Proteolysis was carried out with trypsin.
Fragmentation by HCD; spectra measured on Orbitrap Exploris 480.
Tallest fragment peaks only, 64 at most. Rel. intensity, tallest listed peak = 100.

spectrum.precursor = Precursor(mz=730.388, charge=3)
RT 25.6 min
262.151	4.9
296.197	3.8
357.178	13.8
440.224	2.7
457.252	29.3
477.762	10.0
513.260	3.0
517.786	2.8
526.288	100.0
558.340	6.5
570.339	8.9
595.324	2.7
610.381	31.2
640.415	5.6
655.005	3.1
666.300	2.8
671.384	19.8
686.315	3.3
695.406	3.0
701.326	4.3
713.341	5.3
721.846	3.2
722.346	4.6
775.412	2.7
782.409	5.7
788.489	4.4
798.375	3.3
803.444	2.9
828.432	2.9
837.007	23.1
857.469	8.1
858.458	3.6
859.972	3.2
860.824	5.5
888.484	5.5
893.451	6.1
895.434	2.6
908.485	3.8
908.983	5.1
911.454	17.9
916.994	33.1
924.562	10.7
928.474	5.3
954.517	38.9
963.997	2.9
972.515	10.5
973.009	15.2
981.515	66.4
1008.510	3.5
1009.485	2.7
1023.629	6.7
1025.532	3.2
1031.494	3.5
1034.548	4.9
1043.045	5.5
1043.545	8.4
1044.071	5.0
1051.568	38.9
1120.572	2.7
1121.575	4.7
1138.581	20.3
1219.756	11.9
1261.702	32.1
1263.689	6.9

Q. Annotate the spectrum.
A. y4 at 457.252, y5 at 570.339, y6 at 671.384, y7 at 857.469, y8 at 954.517, y8^2 at 477.762, y9 at 1051.568, y9^2 at 526.288, y11 at 1261.702, y12^2 at 695.406, y15^2 at 859.972, y16^2 at 888.484, y17^2 at 916.994, y18^2 at 981.515, b3 at 357.178, b7 at 686.315, b10^2 at 513.260, b11 at 1138.581, y4-NH3 at 440.224, y9-NH3 at 1034.548, y17-NH3^2 at 908.485, y18-H2O^2 at 972.515, y18-NH3^2 at 973.009, b11-H2O at 1120.572, internal PPWTL at 595.324, y17-NH3^2 M+1 at 908.983

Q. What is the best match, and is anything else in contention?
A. NIEGGNTNKPLPPWTLPANR
Confidence: 99%

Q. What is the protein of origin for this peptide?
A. Lipoprotein (MXAN_6622, Q1CXY3), residues 56 to 75.